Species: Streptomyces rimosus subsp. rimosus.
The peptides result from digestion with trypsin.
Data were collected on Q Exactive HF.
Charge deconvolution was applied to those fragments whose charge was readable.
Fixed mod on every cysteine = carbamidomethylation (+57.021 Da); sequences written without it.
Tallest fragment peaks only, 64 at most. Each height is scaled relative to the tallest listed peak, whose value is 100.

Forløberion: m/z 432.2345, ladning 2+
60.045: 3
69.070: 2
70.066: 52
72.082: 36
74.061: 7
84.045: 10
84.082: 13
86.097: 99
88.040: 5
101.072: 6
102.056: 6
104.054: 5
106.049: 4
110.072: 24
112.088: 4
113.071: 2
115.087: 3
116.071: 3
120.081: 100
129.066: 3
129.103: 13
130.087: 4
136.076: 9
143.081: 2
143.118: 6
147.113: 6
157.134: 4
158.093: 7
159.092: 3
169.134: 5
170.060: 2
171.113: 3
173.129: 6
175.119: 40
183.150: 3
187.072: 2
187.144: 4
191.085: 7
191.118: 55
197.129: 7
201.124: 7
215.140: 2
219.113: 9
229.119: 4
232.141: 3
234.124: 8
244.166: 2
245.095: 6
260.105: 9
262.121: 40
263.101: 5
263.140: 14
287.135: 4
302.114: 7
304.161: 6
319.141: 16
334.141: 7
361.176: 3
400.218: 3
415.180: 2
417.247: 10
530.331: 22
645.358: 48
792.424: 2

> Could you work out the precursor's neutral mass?
A neutral mass of 862.454 Da follows from (m/z − 1.00728) × 2.

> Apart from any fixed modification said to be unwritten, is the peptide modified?
No, none to report.

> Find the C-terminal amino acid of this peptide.
R (arginine).

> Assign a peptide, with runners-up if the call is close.
AFDLLER [almost certain]

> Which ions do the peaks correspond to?
120.081: F immonium | 86.097: L/I immonium | 191.118: a2 | 645.358: y5 | 175.119: y1 | 530.331: y4 | 417.247: y3 | 84.045: E-H2O immonium | 219.113: b2 | 158.093: y1-NH3 | 334.141: b3 | 201.124: DL-CO internal | 102.056: E immonium | 304.161: y2 | 88.040: D immonium | 263.101: FD internal | 112.088: R-NH3 immonium | 287.135: y2-NH3 | 229.119: DL internal | 400.218: y3-NH3 | 792.424: y6

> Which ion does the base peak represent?
m/z 120.081, ion F immonium, the immonium ion of phenylalanine.

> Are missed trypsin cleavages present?
Missed cleavages: none.